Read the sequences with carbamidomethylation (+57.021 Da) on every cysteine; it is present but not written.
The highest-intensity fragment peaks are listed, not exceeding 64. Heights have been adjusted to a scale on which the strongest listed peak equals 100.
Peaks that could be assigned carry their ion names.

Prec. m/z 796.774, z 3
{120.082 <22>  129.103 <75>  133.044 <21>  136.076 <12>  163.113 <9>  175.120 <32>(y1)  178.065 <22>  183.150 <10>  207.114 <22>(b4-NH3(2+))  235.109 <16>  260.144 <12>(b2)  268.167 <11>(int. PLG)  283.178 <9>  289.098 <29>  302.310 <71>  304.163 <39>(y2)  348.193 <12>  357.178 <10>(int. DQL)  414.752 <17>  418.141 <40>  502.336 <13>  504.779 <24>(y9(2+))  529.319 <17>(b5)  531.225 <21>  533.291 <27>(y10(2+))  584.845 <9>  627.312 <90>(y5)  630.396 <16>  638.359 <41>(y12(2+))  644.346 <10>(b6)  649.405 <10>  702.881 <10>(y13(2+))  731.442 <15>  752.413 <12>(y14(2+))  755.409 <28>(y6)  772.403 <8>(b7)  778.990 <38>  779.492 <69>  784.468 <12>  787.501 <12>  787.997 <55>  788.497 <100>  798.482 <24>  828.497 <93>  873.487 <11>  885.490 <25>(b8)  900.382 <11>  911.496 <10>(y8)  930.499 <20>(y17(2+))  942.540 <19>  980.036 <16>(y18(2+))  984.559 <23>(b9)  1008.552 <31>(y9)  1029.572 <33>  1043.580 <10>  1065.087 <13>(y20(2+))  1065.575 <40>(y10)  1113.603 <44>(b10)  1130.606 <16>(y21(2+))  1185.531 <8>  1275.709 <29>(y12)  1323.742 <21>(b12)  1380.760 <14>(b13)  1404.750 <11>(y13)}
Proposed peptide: KMGLVDQLVEPLGPGVKPPEER, probability 99%
Molecular formula: C106H178N28O32S; Monoisotopic mass: 2387.2883 Da; Share of listed intensity explained: 43%; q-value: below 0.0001

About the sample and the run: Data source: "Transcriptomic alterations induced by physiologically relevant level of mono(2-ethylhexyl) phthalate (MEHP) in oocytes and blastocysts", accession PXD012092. The sample was prepared from Bos taurus. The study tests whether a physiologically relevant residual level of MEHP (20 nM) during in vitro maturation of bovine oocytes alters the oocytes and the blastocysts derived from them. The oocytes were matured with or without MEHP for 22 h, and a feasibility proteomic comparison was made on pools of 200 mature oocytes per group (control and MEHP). The sample: material: in vitro matured oocytes (pool of 200). The digestion used trypsin. Analysis was carried out on Q Exactive.